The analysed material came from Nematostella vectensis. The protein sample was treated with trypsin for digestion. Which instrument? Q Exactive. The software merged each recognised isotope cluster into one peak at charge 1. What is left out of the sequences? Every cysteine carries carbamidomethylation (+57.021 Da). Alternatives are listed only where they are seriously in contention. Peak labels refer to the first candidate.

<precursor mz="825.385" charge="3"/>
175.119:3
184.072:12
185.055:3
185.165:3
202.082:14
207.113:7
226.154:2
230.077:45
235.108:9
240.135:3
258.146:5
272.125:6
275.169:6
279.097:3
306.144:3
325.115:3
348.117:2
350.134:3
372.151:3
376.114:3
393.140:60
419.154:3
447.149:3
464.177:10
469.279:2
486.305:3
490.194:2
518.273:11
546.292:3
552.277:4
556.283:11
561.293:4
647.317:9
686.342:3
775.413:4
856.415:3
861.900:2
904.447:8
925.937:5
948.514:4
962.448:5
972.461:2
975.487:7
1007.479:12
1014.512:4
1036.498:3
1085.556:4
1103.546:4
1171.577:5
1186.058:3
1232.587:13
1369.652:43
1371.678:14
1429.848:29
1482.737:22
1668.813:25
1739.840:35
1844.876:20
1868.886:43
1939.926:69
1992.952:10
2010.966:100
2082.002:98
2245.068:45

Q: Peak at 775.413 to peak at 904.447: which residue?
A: It works out to 129.034, which fits glutamate (E) (residue mass 129.043).

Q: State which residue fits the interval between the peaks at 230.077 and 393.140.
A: The residue mass of tyrosine (Y) is 163.063, which matches the gap of 163.063.

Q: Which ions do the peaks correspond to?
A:
275.169 y2 +QK
518.273 y4 +GW
647.317 y5 +E
775.413 y6 +K
904.447 y7 +E
975.487 y8 +A
1103.546 y9 +Q
552.277 y9²⁺
1232.587 y10 +E
1369.652 y11 +H
1482.737 y12 +L
1668.813 y13 +W
1739.840 y14 +A
1868.886 y15 +E
1939.926 y16 +A
2010.966 y17 +A
2082.002 y18 +A
2245.068 y19 +Y
230.077 b2 +ND
393.140 b3 +Y
464.177 b4 +A
258.146 y2-NH3
925.937 y15-H2O²⁺
1992.952 y17-H2O
376.114 b3-NH3
447.149 b4-NH3
202.082 a2
207.113 int YA-CO
235.108 int YA
272.125 int AAE
279.097 int DY
306.144 int YAA
350.134 int DYA

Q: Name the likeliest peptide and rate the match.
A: NDYAAAEAWLHEQAEKEGWQK (confidence 0.99)